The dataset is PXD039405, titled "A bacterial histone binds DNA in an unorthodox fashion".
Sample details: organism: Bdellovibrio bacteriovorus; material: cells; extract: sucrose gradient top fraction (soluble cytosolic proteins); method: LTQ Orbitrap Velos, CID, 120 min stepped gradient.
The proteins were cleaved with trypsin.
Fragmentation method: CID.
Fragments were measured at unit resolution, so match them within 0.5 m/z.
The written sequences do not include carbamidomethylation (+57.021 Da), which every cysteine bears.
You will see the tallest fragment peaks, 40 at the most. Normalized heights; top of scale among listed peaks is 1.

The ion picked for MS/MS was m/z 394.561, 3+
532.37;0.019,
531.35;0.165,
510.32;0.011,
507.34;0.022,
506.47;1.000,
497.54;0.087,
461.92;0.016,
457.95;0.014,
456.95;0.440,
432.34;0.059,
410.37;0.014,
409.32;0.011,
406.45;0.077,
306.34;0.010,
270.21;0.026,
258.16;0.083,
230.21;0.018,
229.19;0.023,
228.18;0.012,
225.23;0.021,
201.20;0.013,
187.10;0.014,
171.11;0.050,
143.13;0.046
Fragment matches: 506.47 (y(9)^2), 456.95 (y(8)^2), 497.54 (y(9)-18^2), 406.45 (y(7)^2), 171.11 (b(2)), 143.13 (a(2)), 270.21 (b(3))
Peptide call: GLVTSLIEHGR, 0.99
Elemental formula: C51H88N16O16 | Backbone bonds with an ion: 3 of 10 | Species: Bdellovibrio bacteriovorus | Neutral mass: 1180.661 Da | Order taken from the database: G1-L2, S5-R11